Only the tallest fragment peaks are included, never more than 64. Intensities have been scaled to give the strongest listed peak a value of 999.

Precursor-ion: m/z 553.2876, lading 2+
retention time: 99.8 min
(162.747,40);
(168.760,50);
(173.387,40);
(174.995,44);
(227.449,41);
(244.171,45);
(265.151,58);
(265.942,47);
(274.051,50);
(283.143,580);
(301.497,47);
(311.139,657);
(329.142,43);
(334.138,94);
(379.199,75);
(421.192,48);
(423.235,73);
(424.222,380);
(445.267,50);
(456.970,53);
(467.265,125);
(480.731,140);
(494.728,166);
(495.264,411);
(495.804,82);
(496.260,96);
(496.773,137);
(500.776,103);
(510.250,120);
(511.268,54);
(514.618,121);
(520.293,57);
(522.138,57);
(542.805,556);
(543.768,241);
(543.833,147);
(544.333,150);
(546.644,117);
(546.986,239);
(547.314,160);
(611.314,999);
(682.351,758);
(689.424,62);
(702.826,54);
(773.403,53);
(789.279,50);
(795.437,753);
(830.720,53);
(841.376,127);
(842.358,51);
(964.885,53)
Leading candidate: YFIAPTGHSL, probable
PTMs: none; Share of listed intensity explained: 53%; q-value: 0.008; Observed mass: 1104.561 Da; Stretches of unproven order: Y1-F2, P5-L10
Fragment matches:
611.314 y6
682.351 y7
795.437 y8
311.139 b2
283.143 a2
495.264 b4
424.222 b3
467.265 a4

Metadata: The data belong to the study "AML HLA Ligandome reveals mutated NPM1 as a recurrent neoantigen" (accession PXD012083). Sample: Homo sapiens. The sample: material: peripheral blood mononuclear cells; clinical group: acute myeloid leukemia; extract: HLA-bound peptides (immunoprecipitation). There was no protease digestion in this experiment. The fragmentation method was CID.